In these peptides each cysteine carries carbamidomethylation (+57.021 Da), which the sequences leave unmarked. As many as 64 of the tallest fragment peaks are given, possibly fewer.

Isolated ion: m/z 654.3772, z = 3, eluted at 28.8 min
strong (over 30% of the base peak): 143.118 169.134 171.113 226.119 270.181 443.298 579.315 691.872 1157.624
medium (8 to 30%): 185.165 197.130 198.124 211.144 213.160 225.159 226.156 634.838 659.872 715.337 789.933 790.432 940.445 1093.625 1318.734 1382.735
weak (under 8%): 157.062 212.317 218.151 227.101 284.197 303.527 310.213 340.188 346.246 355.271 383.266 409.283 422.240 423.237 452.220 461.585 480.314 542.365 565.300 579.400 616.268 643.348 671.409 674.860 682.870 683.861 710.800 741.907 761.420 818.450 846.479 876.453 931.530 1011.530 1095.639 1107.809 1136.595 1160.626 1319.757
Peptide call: AVVLPVPQPEIM(ox)EVPKAK
ID confidence: almost certain, 99%
Modified residues: oxidation on M12
Calculated monoisotopic mass: 1960.1067 Da
Backbone bonds with an ion: 14 of 17
Protein match: Beta-casein (CSN2, P05814)
Position in protein: 88-105
Species: Homo sapiens
Measured neutral mass: 1960.110 Da
Peak assignments: a2 = 143.118, PV-CO internal = 169.134, b2 = 171.113, VL-CO internal = 185.165, PV internal = 197.130, PQ-CO internal = 198.124, LP internal = 211.144, VL internal = 213.160, y2 = 218.151, PQ internal = 226.119, PK internal = 226.156, PE internal = 227.101, b3 = 270.181, VLP internal = 310.213, PEI internal = 340.188, y3 = 346.246, a4 = 355.271, b4 = 383.266, VVLP internal = 409.283, PVPQ internal = 422.240, y4 = 443.298, b5 = 480.314, y5 = 542.365, PQPEI internal = 565.300, y10++ = 579.315, PEIM(ox)E internal = 616.268, y11-NH3++ = 634.838, y11++ = 643.348, y12-CH4SO++ = 659.872, y6 = 671.409, y12-H2O++ = 682.870, y12++ = 691.872, PEIM(ox)EV internal = 715.337, y14++ = 789.933, y14++ iso1 = 790.432, y7 = 818.450, y15++ = 846.479, y8 = 931.530, y10-CH4SO = 1093.625, y10 = 1157.624, y12-CH4SO = 1318.734, y12 = 1382.735

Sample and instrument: Species of origin: Homo sapiens. The study asks whether peptides from dietary cow's milk proteins pass into human breast milk. Breast milk from mothers drinking a cup of bovine milk daily was compared, in blinded assays, with milk from mothers on a strict dairy-free diet, using LC-MS/MS peptide identification alongside Western blot and ELISA. Sample conditions: material: breast milk. Fragmentation was carried out by HCD.